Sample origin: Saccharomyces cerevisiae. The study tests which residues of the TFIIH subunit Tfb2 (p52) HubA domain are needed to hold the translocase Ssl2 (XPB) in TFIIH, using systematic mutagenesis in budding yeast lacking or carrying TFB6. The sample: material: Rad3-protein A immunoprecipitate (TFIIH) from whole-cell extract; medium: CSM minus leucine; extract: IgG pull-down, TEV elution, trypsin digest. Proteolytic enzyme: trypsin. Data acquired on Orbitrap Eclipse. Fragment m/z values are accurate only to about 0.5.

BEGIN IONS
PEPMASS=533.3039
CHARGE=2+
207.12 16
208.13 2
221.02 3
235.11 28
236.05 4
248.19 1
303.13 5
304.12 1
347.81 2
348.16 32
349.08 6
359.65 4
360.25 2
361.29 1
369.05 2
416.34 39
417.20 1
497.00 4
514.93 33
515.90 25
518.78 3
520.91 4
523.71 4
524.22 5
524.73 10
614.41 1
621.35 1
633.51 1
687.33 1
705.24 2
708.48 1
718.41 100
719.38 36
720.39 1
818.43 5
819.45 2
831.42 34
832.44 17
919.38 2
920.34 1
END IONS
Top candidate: SFLPM[Oxidation]IITK
Certainty: 0.99
Alternative assignments: none
Formula: C50H84N10O13S; Calculated monoisotopic mass: 1064.5940 Da; From protein: General transcription and DNA repair factor IIH helicase subunit XPD/RAD3 (RAD3, P06839); Precursor neutral mass: 1064.593 Da; Residues the ladder does not order: S1-F2, P4-I6, T8-K9
Assignments:
m/z 207.12: a2
m/z 235.11: b2
m/z 348.16: b3
m/z 359.65: y6^2+
m/z 416.34: y7^2+
m/z 524.22: prec-H2O^2+
m/z 687.33: b6-H2O
m/z 705.24: b6
m/z 718.41: y6
m/z 719.38: y6 13C
m/z 818.43: b7
m/z 819.45: b7 13C
m/z 831.42: y7
m/z 832.44: y7 13C